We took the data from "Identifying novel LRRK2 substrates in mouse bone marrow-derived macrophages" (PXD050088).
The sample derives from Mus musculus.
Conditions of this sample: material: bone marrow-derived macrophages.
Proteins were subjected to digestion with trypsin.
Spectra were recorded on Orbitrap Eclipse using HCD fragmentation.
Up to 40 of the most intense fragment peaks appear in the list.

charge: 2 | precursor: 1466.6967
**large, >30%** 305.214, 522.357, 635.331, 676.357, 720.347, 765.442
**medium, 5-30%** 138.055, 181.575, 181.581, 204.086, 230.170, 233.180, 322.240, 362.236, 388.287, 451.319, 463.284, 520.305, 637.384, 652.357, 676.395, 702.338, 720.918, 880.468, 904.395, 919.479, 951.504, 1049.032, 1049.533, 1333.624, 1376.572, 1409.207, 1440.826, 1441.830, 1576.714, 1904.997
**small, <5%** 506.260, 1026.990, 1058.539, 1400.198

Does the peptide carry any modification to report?
Yes, the peptide has a TMTpro tag on the N-terminus, carbamidomethylation on C4, phosphorylation on S5, a TMTpro tag on K12 and a TMTpro tag on K19.

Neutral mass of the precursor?
2931.379 Da [(m/z − 1.00728) × 2].

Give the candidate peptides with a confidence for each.
(+304.21)-TGDC(+57.02)S(+79.97)DEEVDGK(+304.21)ADGADAK(+304.21)
P(correct): 85%

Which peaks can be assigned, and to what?
305.214  intact tag
451.319  y1
463.284  b2
522.357  y2
637.384  y3
676.395  internal-DGK(+304.21)A
720.918  y9++
765.442  y5
880.468  y6
951.504  y7
1049.032  y15-H3PO4++
1440.826  y9
1441.830  y9 isotope

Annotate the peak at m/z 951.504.
mz=951.504; ion=y7; description=the last 7 residues (ADGADAK), charge 1+

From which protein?
Myosin-9 (Myh9, Q8VDD5), residues 1939 to 1957.